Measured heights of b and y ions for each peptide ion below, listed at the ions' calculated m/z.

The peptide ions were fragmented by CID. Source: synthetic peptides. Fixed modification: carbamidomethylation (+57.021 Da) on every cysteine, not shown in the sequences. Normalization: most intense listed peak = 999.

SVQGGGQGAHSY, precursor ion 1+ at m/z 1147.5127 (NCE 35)
879.407	999 [b10]
966.439	749 [b11]
833.354	400 [y9]
534.231	230 [y5]
406.172	120 [y3]
719.311	120 [y7]
742.348	100 [b9]
776.332	100 [y8]
961.412	70 [y10]
662.289	40 [y6]
671.311	40 [b8]
614.289	30 [b7]
1060.481	20 [y11]
477.209	10 [y4]

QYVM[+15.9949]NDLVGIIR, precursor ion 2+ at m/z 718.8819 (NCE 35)
458.309	999 [y4]
670.461	592 [y6]
899.531	462 [y8]
652.276	407 [b5]
573.321	389 [y10^2]
557.377	333 [y5]
288.203	222 [y2]
1046.566	204 [y9]
523.787	185 [y9^2]
401.287	111 [y3]
654.853	111 [y11^2]
1145.635	92 [y10]
292.129	74 [b2]
785.488	74 [y7]
1149.561	55 [b10]
1262.645	55 [b11]

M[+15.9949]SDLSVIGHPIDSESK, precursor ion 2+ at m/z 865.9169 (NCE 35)
969.464	999 [y9]
775.383	935 [y7]
1082.548	701 [y10]
956.451	425 [b9]
912.442	319 [y8]
1281.614	276 [b12]
1268.648	255 [y12]
450.219	234 [y4]
1181.616	213 [y11]
691.370	170 [y13^2]
1497.689	170 [b14]
748.883	149 [y14^2]
819.392	149 [b8]
762.370	128 [b7]
350.102	106 [b3]
565.246	106 [y5]
649.286	106 [b6]
792.399	106 [y15^2]
1166.587	106 [b11]
463.186	64 [b4]
541.777	64 [y10^2]
634.828	64 [y12^2]
1381.732	64 [y13]
550.218	42 [b5]
678.330	42 [y6]
1584.721	42 [b15]
591.312	21 [y11^2]
641.311	21 [b12^2]
684.827	21 [b13^2]

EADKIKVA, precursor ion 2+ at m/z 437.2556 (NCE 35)
392.732	999 [b7^2]
189.123	272 [y2]
343.198	272 [b6^2]
317.218	182 [y3]
372.734	182 [y7^2]
430.302	182 [y4]
673.424	182 [y6]
685.388	182 [b6]
279.702	91 [y5^2]
337.216	91 [y6^2]
557.293	91 [b5]
558.397	91 [y5]

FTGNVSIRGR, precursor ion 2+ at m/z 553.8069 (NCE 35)
429.749	999 [y8^2]
480.273	924 [y9^2]
588.358	674 [y5]
232.140	524 [y2]
249.123	425 [b2]
519.256	400 [b5]
344.217	350 [y6^2]
420.188	325 [b4]
858.490	325 [y8]
875.473	300 [b8]
932.495	300 [b9]
501.326	275 [y4]
401.238	250 [y7^2]
687.426	200 [y6]
175.119	175 [y1]
388.242	125 [y3]
294.682	100 [y5^2]
801.469	75 [y7]
466.751	50 [b9^2]
606.288	50 [b6]
719.372	50 [b7]
959.538	50 [y9]

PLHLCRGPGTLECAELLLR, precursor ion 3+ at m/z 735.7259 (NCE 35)
666.348	999 [b12^2]
929.487	400 [y16^2]
998.017	370 [y17^2]
872.945	280 [y15^2]
874.482	190 [y7]
714.451	120 [y6]
1003.524	80 [y8]
601.827	70 [b11^2]
846.403	70 [b15^2]
545.285	50 [b10^2]
643.414	50 [y5]
792.930	50 [y14^2]
902.945	50 [b16^2]
959.487	50 [b17^2]
348.203	40 [b3]
514.371	40 [y4]
781.882	40 [b14^2]
686.369	30 [y12^2]
1016.029	30 [b18^2]
1054.559	30 [y18^2]
401.287	20 [y3]
461.287	20 [b4]
621.318	20 [b5]
746.363	20 [b13^2]
777.419	20 [b6]
834.440	20 [b7]
988.515	20 [b9]
1116.608	20 [y9]
437.744	10 [y7^2]
494.761	10 [b9^2]
931.493	10 [b8]